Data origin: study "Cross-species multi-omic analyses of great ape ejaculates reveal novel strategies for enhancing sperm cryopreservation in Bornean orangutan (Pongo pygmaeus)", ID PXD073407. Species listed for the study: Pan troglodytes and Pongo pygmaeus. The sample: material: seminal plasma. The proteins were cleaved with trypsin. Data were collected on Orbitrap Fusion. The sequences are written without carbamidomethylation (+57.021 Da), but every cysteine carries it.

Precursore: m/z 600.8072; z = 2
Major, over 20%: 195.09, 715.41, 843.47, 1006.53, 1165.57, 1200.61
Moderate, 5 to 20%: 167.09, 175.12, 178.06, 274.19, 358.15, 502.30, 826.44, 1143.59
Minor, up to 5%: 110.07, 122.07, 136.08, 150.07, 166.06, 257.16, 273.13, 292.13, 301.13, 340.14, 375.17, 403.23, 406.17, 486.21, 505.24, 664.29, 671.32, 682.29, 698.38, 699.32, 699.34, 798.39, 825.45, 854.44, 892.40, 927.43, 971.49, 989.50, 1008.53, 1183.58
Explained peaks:
- 175.12: y1 +R
- 274.19: y2 +V
- 403.23: y3 +E
- 502.30: y4 +V
- 715.41: y6 +NV
- 843.47: y7 +Q
- 1006.53: y8 +Y
- 1143.59: y9 +H
- 195.09: b2 +GH
- 358.15: b3 +Y
- 486.21: b4 +Q
- 699.32: b6 +NV
- 798.39: b7 +V
- 927.43: b8 +E
- 257.16: y2-17
- 698.38: y6-17
- 825.45: y7-18
- 826.44: y7-17
- 989.50: y8-17
- 340.14: b3-18
- 682.29: b6-17
- 505.24: b9-17^2+
- 167.09: a2
- 671.32: a6
- 1200.61: parent
- 273.13: internal-HY-28
- 292.13: internal-YQ
- 301.13: internal-HY
- 406.17: internal-YQN
- 110.07: imm(H)
- 136.08: imm(Y)
Candidates, best first:
  GHYQNVVEVR, probability 0.99
Error: -4.1 ppm
Cleavages seen: 8 of 9
Order taken from the database: N5-V6